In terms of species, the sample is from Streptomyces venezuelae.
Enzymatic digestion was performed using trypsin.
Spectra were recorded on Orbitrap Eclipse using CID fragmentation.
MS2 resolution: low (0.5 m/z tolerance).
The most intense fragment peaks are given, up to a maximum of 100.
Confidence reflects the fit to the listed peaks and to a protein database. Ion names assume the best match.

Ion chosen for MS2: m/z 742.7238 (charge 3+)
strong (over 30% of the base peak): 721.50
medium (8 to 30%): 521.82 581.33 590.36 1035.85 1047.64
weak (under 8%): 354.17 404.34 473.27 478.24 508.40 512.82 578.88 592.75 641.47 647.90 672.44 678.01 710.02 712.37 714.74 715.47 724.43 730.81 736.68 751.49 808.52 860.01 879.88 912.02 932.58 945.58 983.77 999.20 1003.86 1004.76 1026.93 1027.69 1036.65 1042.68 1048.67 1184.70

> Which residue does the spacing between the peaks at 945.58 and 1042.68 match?
The step is 97.10; proline (P) has residue mass 97.05 and matches it.

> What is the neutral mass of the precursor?
It is 2225.150 Da, since (m/z − 1.00728) × 3 gives that value.

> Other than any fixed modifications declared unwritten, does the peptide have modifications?
Yes, a TMTpro tag on the N-terminus, oxidation on M3 and a TMTpro tag on K16.

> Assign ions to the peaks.
508.40  y2+
808.52  y6+
945.58  y7+
473.27  y7++
1042.68  y8+
521.82  y8++
590.36  y9++
912.02  y15++
1047.64  b7+
1184.70  b8+
710.02  b10++
860.01  b14++
512.82  y8-H2O++
581.33  y9-H2O++
1048.67  b7+ iso1

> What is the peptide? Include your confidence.
[TMTpro]-VAM[Oxidation]NPVDHPHGGGEGK[TMTpro], probability 0.99

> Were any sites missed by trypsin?
No missed cleavages.

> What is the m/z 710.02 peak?
m/z 710.02 is due to b10++, that is, the first 10 residues (VAMNPVDHPH), charge 2+.